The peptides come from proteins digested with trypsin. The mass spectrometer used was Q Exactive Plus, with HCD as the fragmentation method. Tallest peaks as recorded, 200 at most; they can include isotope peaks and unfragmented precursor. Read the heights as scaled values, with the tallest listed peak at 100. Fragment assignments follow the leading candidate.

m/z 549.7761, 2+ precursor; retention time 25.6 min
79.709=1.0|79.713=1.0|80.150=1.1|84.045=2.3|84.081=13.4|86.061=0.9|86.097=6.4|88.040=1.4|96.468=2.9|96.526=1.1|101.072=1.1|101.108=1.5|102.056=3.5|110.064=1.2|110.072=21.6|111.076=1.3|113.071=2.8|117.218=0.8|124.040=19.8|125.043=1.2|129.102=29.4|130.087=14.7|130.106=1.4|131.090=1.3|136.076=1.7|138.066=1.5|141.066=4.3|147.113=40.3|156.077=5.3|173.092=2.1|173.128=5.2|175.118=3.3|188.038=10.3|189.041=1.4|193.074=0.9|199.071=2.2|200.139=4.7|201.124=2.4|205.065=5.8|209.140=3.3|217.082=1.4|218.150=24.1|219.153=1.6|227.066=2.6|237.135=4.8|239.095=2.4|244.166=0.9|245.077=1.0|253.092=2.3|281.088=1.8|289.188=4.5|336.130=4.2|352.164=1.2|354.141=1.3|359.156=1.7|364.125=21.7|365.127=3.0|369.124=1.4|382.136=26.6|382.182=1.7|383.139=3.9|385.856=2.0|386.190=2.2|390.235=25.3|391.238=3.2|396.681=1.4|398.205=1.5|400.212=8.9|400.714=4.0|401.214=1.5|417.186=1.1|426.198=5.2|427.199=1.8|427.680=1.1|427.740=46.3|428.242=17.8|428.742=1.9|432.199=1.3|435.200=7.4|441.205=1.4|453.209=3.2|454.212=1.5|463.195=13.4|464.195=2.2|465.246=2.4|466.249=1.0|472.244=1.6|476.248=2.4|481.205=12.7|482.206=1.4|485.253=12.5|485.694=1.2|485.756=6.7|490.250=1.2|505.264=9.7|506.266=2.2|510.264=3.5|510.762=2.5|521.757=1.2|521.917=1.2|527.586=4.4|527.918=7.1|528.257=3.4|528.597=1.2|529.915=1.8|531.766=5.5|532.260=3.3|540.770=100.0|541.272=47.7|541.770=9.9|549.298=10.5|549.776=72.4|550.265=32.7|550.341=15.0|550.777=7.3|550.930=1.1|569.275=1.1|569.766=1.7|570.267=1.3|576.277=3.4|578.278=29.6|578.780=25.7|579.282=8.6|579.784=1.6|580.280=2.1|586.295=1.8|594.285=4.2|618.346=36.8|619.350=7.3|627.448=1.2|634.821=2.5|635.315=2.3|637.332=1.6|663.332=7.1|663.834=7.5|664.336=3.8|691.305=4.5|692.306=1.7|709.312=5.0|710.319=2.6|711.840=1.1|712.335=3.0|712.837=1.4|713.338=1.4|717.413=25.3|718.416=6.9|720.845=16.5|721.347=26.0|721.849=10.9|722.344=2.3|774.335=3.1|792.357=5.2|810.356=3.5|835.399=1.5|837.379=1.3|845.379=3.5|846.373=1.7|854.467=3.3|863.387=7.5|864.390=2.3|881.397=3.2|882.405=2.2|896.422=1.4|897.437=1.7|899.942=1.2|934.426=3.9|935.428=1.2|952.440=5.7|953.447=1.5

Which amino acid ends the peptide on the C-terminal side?
K, that is, lysine.

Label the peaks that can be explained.
84.045 (imm(E-H2O)) | 84.081 (imm(K-NH3)) | 86.097 (imm(L/I)) | 88.040 (imm(D)) | 101.108 (imm(K)) | 102.056 (a1) | 110.072 (imm(H)) | 111.076 (imm(H) isotope) | 129.102 (y1-H2O) | 130.087 (y1-NH3) | 130.106 (y1-H2O isotope) | 131.090 (y1-NH3 isotope) | 147.113 (y1) | 173.092 (internal-TA) | 200.139 (y2-H2O) | 201.124 (y2-NH3) | 209.140 (internal-HV-CO) | 217.082 (a2) | 218.150 (y2) | 219.153 (y2 isotope) | 227.066 (b2-H2O) | 237.135 (internal-HV) | 245.077 (b2) | 253.092 (internal-DH) | 289.188 (y3) | 352.164 (internal-DHV) | 354.141 (a3) | 359.156 (internal-DTAA) | 364.125 (b3-H2O) | 365.127 (b3-H2O isotope) | 382.136 (b3) | 383.139 (b3 isotope) | 390.235 (y4) | 391.238 (y4 isotope) | 396.681 (b7-H2O 2+) | 427.740 (y8 2+) | 428.242 (y8 2+ isotope) | 428.742 (y8 2+ 2nd isotope) | 432.199 (b8-H2O 2+) | 441.205 (b8 2+) | 453.209 (a4) | 454.212 (a4 isotope) | 463.195 (b4-H2O) | 464.195 (b4-H2O isotope) | 465.246 (internal-DHVL) | 466.249 (internal-DHVL isotope) | 476.248 (y9-H2O 2+) | 481.205 (b4) | 482.206 (b4 isotope) | 485.253 (y9 2+) | 485.756 (y9 2+ isotope) | 505.264 (y5) | 506.266 (y5 isotope) | 540.770 (precursor-H2O 2+) | 541.272 (precursor-H2O 2+ isotope) | 541.770 (precursor-H2O 2+ 2nd isotope) | 549.776 (precursor 2+) | 576.277 (b5-H2O) | 594.285 (b5) | 618.346 (y6) | 619.350 (y6 isotope) | 691.305 (b6-H2O) | 692.306 (b6-H2O isotope) | 709.312 (b6) | 710.319 (b6 isotope) | 717.413 (y7) | 718.416 (y7 isotope) | 792.357 (b7-H2O) | 810.356 (b7) | 854.467 (y8) | 863.387 (b8-H2O) | 864.390 (b8-H2O isotope) | 881.397 (b8) | 882.405 (b8 isotope) | 934.426 (b9-H2O) | 935.428 (b9-H2O isotope) | 952.440 (b9) | 953.447 (b9 isotope)

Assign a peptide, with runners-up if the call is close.
EDHVLDTAAK
Confidence: 99%

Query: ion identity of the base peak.
At m/z 540.770 the ion is precursor-H2O 2+, which denotes the whole peptide after loss of water.

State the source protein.
60S ribosomal protein L6 (WBGene00096445, A0A2A6BA79, Pristionchus pacificus), residues 83 to 92 (other genes whose proteins hold it: 1).